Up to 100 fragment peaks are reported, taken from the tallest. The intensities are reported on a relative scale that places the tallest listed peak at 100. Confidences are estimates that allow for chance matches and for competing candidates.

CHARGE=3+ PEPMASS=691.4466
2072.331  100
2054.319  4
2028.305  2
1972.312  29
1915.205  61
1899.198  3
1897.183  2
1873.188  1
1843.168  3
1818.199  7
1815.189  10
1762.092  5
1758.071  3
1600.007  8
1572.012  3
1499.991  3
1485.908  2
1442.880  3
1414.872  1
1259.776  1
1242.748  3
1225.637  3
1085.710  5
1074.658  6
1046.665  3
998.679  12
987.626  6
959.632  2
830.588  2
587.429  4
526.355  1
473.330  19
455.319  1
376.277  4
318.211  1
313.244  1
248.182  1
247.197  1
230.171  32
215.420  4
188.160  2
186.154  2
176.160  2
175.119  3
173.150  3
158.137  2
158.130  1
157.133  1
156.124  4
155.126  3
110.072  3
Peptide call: [TMT6plex]-K[TMT6plex]ATK[Succinyl]SPAK[TMT6plex]PK[TMT6plex] (prob. 90%)
Modifications: a TMT 6/10/11-plex tag on the N-terminus, a TMT 6/10/11-plex tag on K1, succinylation on K4, a TMT 6/10/11-plex tag on K8 and a TMT 6/10/11-plex tag on K10; Formula: C83[13C]16H170N18[15N]4O24; Monoisotopic mass: 2071.3177 Da; Mass error: +0.2 ppm; Intensity explained: 55%; Bond coverage: 7 of 9; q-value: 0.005; Protein: Histone H1.5 (H1-5, P16401); Position in protein: 185-194; Protein's organism: Homo sapiens; Order not shown by the fragments: T3-K4, P6-A7
Fragment assignments:
m/z 376.277: y1
m/z 473.330: y2
m/z 830.588: y3
m/z 998.679: y5
m/z 1085.710: y6
m/z 1414.872: y8
m/z 1485.908: y9
m/z 587.429: b1
m/z 987.626: b4
m/z 1074.658: b5
m/z 1242.748: b7
m/z 1600.007: b8
m/z 455.319: y2-H2O
m/z 959.632: a4
m/z 1046.665: a5
m/z 1572.012: a8
m/z 2072.331: precursor
m/z 230.171: tag ion

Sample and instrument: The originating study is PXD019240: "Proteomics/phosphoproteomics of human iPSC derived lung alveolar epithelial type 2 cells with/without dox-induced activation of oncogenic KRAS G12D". Sample origin: Homo sapiens. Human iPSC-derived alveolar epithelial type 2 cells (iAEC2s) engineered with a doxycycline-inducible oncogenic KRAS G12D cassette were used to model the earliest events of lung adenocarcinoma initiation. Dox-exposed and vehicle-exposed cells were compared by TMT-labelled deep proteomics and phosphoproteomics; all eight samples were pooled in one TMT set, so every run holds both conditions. The sample: strain: iPSC line with NKX2-1 GFP and SFTPC tdTomato reporters; material: iPSC-derived alveolar epithelial type 2 cells; genotype: doxycycline-inducible KRAS G12D in AAVS1; extract: whole proteome; tmt mix: doxycycline vs vehicle. The protease used was trypsin. The experiment used Q Exactive HF-X as its mass spectrometer. Fragment m/z values are singly charged equivalents where a charge could be assigned, and as recorded otherwise.